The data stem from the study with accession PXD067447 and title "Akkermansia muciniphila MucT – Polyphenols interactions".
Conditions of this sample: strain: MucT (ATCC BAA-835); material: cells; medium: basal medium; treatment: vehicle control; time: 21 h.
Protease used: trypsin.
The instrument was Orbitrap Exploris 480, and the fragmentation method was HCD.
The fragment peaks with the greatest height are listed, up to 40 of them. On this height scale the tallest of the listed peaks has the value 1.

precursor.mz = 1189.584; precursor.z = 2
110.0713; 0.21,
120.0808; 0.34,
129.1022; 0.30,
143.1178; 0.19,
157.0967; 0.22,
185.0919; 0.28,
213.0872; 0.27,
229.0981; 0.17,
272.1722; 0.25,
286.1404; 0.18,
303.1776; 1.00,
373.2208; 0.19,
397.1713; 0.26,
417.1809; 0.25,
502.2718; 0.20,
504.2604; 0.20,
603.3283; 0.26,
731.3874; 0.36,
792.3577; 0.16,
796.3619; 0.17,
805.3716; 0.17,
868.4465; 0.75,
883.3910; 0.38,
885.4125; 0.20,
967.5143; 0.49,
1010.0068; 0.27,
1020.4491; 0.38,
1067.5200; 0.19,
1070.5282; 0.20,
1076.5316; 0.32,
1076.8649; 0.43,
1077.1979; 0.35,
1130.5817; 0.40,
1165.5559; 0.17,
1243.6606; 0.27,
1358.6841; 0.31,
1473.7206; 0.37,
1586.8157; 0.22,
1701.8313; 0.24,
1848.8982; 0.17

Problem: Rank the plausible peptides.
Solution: {"IMDGLFDLDDLYVHQVMTPR": "near certain, 99%"}

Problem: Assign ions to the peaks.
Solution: y(2) 272.1722 | y(3) 373.2208 | y(4) 504.2604 | y(5) 603.3283 | y(6) 731.3874 | y(7) 868.4465 | y(8) 967.5143 | y(9) 1130.5817 | y(10) 1243.6606 | y(11) 1358.6841 | y(12) 1473.7206 | y(13) 1586.8157 | y(14) 1701.8313 | y(15) 1848.8982 | y(17)²⁺ 1010.0068 | y(18)²⁺ 1067.5200 | b(4) 417.1809 | b(7) 792.3577 | int(DGL) 286.1404 | imm H 110.0713 | imm F 120.0808

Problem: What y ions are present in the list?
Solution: y2, y3, y4, y5, y6, y7, y8, y9, y10, y11, y12, y13, y14, y15, y17 and y18.